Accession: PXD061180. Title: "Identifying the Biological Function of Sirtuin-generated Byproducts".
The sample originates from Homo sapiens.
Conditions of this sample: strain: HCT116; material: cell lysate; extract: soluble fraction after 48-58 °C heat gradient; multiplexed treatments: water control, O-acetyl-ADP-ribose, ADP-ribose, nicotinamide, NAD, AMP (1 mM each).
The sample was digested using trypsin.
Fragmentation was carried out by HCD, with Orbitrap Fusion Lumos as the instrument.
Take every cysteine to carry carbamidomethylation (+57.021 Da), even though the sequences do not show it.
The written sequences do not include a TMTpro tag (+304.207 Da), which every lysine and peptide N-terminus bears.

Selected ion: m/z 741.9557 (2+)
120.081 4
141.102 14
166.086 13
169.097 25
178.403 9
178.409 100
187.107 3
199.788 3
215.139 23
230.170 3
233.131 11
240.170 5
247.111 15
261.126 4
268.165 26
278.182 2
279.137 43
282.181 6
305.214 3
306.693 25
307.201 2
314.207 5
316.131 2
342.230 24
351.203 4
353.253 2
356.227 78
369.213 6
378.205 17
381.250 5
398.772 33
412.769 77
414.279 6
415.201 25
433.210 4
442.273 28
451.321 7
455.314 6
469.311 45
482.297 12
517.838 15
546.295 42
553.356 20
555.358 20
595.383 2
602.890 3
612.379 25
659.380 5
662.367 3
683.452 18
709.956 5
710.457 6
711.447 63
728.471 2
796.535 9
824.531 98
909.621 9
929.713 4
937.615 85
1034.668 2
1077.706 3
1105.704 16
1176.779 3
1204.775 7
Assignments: 824.531 -> b5 | 937.615 -> b6 | 412.769 -> b5^2+ | 711.447 -> b4 | 469.311 -> b6^2+ | 279.137 -> y2 | 546.295 -> y5 | 442.273 -> b1 | 268.165 -> PAV internal | 415.201 -> PAVM(ox) internal | 612.379 -> b3 | 169.097 -> PA internal | 215.139 -> y2-CH4SO | 553.356 -> b8^2+ | 555.358 -> b2 | 683.452 -> a4 | 378.205 -> y3 | 1105.704 -> b8 | 517.838 -> b7^2+ | 247.111 -> VM(ox) internal | 141.102 -> PA-CO internal | 482.297 -> y5-CH4SO | 796.535 -> a5 | 909.621 -> a6 | 1204.775 -> b9 | 282.181 -> LPA internal | 710.457 -> precursor-CH4SO^2+ isotope | 414.279 -> a1 | 314.207 -> y3-CH4SO | 659.380 -> y6 | 381.250 -> LPAV internal | 709.956 -> precursor-CH4SO^2+ | 261.126 -> y2-H2O | 305.214 -> intact tag | 1176.779 -> a9 | 602.890 -> b9^2+ | 1077.706 -> a8 | 595.383 -> y6-CH4SO | 1034.668 -> b7
Peptide candidates: {"HLGVILPAVM(ox)L": 0.99}
Modifications: oxidation on M10; Chemical formula: C63[13C]7H120N14[15N]2O16S; Theoretical neutral mass: 1481.8964 Da; Error: +0.3 ppm; Source protein: Stalled ribosome sensor GCN1 (GCN1, Q92616); Protein positions: 2108-2118; Peptide ends: one end was not made by the enzyme; Order taken from the database: M10-L11